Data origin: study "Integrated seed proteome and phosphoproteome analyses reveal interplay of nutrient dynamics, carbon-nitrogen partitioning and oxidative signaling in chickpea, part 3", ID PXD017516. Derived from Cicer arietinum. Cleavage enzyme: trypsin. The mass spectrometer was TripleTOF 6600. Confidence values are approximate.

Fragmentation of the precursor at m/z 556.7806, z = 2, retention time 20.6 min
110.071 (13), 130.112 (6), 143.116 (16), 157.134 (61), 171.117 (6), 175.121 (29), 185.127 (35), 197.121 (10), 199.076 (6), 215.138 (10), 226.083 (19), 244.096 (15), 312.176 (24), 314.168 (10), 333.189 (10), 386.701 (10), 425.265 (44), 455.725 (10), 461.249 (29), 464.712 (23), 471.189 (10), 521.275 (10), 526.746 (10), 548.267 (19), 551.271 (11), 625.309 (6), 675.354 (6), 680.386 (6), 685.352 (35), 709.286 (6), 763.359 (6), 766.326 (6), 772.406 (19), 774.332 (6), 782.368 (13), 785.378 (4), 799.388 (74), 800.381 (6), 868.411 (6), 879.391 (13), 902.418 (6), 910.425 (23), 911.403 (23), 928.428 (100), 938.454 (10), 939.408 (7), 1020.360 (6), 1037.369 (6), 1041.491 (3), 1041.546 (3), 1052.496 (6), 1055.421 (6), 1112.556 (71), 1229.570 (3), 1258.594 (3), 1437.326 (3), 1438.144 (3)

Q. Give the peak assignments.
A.
y1: 175.12
y2: 312.18
y3: 425.27
y5: 685.35
y6: 799.39
y7: 928.43
y7++: 464.71
b2: 185.13
b3: 314.17
b8: 938.45
y6-NH3: 782.37
y7-H2O: 910.43
y7-NH3: 911.40
a2: 157.13
p-NH3++: 548.27
p: 1112.56
immonium H: 110.07

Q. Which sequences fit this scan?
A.
- ALENEMLHR	99%